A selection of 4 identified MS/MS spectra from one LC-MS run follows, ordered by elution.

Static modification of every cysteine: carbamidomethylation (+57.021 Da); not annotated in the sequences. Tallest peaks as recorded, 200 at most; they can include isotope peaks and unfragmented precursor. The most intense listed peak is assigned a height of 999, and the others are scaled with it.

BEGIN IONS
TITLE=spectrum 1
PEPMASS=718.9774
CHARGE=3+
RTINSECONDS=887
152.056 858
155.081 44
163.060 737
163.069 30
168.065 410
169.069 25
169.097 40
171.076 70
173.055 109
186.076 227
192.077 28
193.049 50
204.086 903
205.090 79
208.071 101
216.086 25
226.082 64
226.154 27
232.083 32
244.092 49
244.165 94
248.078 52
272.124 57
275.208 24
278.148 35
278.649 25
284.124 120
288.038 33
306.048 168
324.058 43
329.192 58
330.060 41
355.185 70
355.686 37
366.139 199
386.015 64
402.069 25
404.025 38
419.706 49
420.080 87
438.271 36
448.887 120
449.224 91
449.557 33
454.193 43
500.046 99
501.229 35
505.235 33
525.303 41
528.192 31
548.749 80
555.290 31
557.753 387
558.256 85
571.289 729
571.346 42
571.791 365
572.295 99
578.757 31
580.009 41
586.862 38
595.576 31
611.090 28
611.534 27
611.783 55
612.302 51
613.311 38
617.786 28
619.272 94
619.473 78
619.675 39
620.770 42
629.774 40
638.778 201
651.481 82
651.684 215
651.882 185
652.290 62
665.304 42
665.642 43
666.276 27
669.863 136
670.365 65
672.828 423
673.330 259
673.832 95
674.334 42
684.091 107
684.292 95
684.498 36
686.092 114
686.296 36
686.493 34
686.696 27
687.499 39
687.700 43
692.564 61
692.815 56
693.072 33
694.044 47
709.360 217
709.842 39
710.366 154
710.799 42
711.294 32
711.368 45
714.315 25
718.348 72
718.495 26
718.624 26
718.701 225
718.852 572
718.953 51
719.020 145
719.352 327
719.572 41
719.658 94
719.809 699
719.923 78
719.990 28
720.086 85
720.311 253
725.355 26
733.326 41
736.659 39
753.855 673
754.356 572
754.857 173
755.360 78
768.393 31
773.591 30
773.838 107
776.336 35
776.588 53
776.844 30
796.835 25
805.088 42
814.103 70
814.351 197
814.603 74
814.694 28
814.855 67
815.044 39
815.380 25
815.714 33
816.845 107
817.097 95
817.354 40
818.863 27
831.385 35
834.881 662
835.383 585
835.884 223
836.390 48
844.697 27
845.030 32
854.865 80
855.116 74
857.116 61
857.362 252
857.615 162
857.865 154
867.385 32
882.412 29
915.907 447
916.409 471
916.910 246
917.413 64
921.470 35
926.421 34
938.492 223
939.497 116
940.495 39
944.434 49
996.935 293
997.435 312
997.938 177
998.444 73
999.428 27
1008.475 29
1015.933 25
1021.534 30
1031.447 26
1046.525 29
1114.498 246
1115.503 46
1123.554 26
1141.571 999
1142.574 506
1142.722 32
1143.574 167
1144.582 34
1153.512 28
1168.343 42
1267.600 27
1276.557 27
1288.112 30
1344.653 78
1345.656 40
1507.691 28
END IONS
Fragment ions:
438.27  y3 +YKK
525.30  y4 +S
501.23  b5
168.07  oxonium HexNAc-2H2O
186.08  oxonium HexNAc-H2O
204.09  oxonium HexNAc
366.14  oxonium HexHexNAc
448.89  Y2^3
571.29  Y1^2
672.83  Y2^2
753.86  Y3^2
834.88  Y4^2
915.91  Y5^2
938.49  Y0
1141.57  Y1
1344.65  Y2
226.08  internal NE-H2O
244.09  internal NE
169.07  oxonium HexNAc-2H2O 13C
205.09  oxonium HexNAc 13C
449.22  Y2^3 13C
449.56  Y2^3 13C2
571.79  Y1^2 13C
572.30  Y1^2 13C2
673.33  Y2^2 13C
673.83  Y2^2 13C2
674.33  Y2^2 13C3
754.36  Y3^2 13C
754.86  Y3^2 13C2
755.36  Y3^2 13C3
835.38  Y4^2 13C
835.88  Y4^2 13C2
836.39  Y4^2 13C3
916.41  Y5^2 13C
916.91  Y5^2 13C2
917.41  Y5^2 13C3
939.50  Y0 13C
940.50  Y0 13C2
1142.57  Y1 13C
1143.57  Y1 13C2
1144.58  Y1 13C3
1345.66  Y2 13C
Best hit: GIN[+1216.4229]ESYKK
Probability: 90%
Calculated monoisotopic mass: 2153.9098 Da
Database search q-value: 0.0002
Observed mass: 2153.910 Da
Order not shown by the fragments: G1-E4, Y6-K8

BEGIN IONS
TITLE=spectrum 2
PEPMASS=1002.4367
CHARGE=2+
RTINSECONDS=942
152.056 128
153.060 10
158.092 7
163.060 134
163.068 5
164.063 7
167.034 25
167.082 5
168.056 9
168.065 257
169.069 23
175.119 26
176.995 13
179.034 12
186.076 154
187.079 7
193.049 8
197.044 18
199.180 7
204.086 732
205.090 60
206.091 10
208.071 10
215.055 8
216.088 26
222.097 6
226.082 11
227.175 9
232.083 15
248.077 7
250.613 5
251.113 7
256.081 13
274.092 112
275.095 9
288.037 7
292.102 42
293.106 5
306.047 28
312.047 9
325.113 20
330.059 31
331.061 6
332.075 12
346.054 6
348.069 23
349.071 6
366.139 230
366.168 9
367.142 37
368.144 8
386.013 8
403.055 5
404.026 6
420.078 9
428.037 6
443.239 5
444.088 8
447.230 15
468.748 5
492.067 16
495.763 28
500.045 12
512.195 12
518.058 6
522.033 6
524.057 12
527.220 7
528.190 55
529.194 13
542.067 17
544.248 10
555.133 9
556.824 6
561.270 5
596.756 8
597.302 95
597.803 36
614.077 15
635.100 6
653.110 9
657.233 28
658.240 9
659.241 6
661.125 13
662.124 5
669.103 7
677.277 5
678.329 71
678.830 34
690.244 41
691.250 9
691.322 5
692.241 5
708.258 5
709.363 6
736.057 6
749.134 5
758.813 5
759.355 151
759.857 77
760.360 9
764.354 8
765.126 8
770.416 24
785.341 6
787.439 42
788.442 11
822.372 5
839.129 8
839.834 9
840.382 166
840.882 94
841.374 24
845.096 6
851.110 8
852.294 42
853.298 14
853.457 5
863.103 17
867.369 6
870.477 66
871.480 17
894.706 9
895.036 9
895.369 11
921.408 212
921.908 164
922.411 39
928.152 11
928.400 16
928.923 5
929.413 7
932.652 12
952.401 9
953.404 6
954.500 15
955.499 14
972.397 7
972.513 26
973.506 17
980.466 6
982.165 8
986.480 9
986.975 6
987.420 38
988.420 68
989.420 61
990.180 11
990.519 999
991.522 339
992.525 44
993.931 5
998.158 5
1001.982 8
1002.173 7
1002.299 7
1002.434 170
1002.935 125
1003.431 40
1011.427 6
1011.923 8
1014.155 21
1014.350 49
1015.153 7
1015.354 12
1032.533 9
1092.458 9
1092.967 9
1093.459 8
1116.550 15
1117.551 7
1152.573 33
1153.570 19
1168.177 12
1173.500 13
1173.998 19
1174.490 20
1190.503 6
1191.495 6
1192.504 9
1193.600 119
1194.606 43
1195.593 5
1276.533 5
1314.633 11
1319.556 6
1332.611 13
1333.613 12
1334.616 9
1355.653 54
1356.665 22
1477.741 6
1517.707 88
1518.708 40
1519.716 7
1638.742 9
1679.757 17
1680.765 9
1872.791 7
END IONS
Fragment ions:
175.12  y1 +R
447.23  y4 +GSQ
544.25  y5-NH3
168.07  oxonium HexNAc-2H2O
186.08  oxonium HexNAc-H2O
204.09  oxonium HexNAc
366.14  oxonium HexHexNAc
495.76  Y1^2
528.19  oxonium Hex2HexNAc
597.30  Y2^2
678.33  Y3^2
759.36  Y4^2
787.44  Y0
840.38  Y5^2
990.52  Y1
1193.60  Y2
1355.65  Y3
1517.71  Y4
1679.76  Y5
1002.43  parent^2
169.07  oxonium HexNAc-2H2O 13C
187.08  oxonium HexNAc-H2O 13C
205.09  oxonium HexNAc 13C
206.09  oxonium HexNAc 13C2
367.14  oxonium HexHexNAc 13C
368.14  oxonium HexHexNAc 13C2
529.19  oxonium Hex2HexNAc 13C
597.80  Y2^2 13C
678.83  Y3^2 13C
759.86  Y4^2 13C
760.36  Y4^2 13C2
788.44  Y0 13C
840.88  Y5^2 13C
991.52  Y1 13C
992.53  Y1 13C2
1002.94  parent^2 13C
1003.43  parent^2 13C2
1194.61  Y2 13C
1356.67  Y3 13C
1518.71  Y4 13C
1519.72  Y4 13C2
1680.77  Y5 13C
Best hit: LLNGSQR carrying about 1216 Da of N-glycan of unsettled composition
Probability: 90%
Observed mass: 2002.859 Da

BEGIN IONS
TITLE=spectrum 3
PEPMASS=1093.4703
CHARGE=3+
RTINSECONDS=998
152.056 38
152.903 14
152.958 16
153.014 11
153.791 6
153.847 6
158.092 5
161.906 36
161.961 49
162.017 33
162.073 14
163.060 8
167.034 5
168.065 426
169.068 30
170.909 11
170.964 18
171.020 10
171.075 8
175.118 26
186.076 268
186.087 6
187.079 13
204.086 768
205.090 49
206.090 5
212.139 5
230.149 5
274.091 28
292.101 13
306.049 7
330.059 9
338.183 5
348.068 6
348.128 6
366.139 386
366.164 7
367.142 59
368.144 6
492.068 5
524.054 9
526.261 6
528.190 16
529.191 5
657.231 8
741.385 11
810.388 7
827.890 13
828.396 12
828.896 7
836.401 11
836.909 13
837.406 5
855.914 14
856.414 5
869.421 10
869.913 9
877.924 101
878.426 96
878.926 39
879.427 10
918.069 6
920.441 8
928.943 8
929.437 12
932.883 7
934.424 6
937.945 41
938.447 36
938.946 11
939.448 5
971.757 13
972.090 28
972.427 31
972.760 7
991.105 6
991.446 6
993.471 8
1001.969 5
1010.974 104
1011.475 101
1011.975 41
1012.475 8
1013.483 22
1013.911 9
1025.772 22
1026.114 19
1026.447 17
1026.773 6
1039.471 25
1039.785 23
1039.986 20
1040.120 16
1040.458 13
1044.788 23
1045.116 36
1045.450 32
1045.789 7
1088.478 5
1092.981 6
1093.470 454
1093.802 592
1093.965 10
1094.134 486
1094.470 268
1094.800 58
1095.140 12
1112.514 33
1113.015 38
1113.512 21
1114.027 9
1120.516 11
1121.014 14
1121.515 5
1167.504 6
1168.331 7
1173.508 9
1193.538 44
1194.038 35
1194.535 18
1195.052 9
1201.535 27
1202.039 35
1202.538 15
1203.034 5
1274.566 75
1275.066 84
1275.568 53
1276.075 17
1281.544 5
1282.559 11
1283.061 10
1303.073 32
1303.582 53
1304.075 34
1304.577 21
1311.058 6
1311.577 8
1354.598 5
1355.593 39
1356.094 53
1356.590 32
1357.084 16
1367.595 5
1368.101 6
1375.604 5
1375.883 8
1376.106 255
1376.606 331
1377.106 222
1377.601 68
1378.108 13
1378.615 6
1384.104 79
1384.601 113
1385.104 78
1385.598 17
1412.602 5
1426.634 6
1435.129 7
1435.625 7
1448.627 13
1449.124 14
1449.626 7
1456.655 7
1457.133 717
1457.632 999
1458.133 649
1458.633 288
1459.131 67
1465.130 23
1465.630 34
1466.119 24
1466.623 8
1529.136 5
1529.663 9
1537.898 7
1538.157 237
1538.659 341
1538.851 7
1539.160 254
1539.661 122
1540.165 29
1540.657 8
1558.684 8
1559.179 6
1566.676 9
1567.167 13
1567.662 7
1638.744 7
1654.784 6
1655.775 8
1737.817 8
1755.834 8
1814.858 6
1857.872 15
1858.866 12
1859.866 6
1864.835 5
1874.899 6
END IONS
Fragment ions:
175.12  y1 +R
1173.51  y9
741.39  b6
168.07  oxonium HexNAc-2H2O
186.08  oxonium HexNAc-H2O
204.09  oxonium HexNAc
366.14  oxonium HexHexNAc
528.19  oxonium Hex2HexNAc
1112.51  Y3^2
1193.54  Y4^2
1274.57  Y5^2
1093.47  parent^3
169.07  oxonium HexNAc-2H2O 13C
187.08  oxonium HexNAc-H2O 13C
205.09  oxonium HexNAc 13C
367.14  oxonium HexHexNAc 13C
368.14  oxonium HexHexNAc 13C2
529.19  oxonium Hex2HexNAc 13C
1093.80  parent^3 13C
1094.13  parent^3 13C2
1094.47  parent^3 13C3
1113.02  Y3^2 13C
1113.51  Y3^2 13C2
1194.04  Y4^2 13C
1194.54  Y4^2 13C2
1275.07  Y5^2 13C
1275.57  Y5^2 13C2
1276.08  Y5^2 13C3
Best hit: TKPREEQFNSTYR plus an N-glycan near 1623 Da; its composition is open
Probability: 90%
Observed mass: 3277.389 Da

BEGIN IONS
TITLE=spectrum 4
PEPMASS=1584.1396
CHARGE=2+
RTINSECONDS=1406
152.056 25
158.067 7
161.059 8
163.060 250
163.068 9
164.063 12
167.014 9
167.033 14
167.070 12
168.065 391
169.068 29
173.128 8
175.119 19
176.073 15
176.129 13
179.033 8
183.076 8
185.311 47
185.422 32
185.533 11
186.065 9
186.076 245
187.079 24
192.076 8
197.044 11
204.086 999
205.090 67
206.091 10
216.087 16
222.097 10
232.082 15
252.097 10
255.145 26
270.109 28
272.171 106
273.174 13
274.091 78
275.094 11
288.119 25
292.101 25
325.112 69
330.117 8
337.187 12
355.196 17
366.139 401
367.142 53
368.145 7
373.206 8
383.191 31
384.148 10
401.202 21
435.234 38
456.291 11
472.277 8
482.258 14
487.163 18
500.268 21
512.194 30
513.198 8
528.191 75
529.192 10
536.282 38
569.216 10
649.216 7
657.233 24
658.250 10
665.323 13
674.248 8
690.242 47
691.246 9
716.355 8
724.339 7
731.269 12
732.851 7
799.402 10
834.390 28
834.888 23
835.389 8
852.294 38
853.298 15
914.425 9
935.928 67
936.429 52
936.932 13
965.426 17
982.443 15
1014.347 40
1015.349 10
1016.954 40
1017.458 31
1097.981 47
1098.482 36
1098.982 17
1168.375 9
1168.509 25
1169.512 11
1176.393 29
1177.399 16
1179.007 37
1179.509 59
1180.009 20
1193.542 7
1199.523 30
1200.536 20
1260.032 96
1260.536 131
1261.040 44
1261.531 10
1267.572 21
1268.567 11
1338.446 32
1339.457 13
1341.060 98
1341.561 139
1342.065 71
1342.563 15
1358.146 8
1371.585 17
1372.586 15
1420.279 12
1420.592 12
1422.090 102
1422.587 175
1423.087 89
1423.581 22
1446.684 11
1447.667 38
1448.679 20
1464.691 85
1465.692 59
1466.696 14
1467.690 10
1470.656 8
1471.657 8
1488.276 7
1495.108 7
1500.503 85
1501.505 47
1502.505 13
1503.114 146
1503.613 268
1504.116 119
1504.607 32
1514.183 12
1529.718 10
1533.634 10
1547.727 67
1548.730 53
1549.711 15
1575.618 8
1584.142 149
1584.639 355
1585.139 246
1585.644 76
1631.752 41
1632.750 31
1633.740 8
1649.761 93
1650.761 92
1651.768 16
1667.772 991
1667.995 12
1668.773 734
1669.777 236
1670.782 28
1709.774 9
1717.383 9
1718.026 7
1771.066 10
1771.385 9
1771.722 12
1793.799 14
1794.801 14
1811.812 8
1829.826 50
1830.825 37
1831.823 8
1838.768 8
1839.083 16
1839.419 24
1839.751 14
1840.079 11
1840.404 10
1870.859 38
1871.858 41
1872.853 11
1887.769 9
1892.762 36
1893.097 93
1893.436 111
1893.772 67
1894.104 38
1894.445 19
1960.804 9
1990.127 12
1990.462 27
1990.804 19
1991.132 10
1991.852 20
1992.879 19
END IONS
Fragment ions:
175.12  y1 +R
272.17  y2 +P
435.23  y3 +Y
536.28  y4 +T
665.32  y5 +E
965.43  y8 +GEN
288.12  b3 +EAS
401.20  b4 +I
500.27  b5 +V
255.15  y2-NH3
270.11  b3-H2O
383.19  b4-H2O
482.26  b5-H2O
373.21  a4
472.28  a5
168.07  oxonium HexNAc-2H2O
186.08  oxonium HexNAc-H2O
204.09  oxonium HexNAc
366.14  oxonium HexHexNAc
528.19  oxonium Hex2HexNAc
834.39  Y1^2
935.93  Y2^2
1016.95  Y3^2
1097.98  Y4^2
1179.01  Y5^2
1464.69  Y0
1667.77  Y1
1870.86  Y2
1584.14  parent^2
169.07  oxonium HexNAc-2H2O 13C
187.08  oxonium HexNAc-H2O 13C
205.09  oxonium HexNAc 13C
206.09  oxonium HexNAc 13C2
273.17  y2 13C
367.14  oxonium HexHexNAc 13C
368.15  oxonium HexHexNAc 13C2
529.19  oxonium Hex2HexNAc 13C
834.89  Y1^2 13C
835.39  Y1^2 13C2
936.43  Y2^2 13C
936.93  Y2^2 13C2
1017.46  Y3^2 13C
1098.48  Y4^2 13C
1098.98  Y4^2 13C2
1179.51  Y5^2 13C
1180.01  Y5^2 13C2
1465.69  Y0 13C
1466.70  Y0 13C2
1467.69  Y0 13C3
1584.64  parent^2 13C
1585.14  parent^2 13C2
1585.64  parent^2 13C3
1668.77  Y1 13C
1669.78  Y1 13C2
1670.78  Y1 13C3
1871.86  Y2 13C
1872.85  Y2 13C2
Best hit: EASIVGENETYPR with an N-glycan of about 1703 Da, composition not settled
Probability: 90%
Observed mass: 3166.265 Da

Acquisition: Enzyme used for proteolysis: trypsin. The fragmentation method was HCD.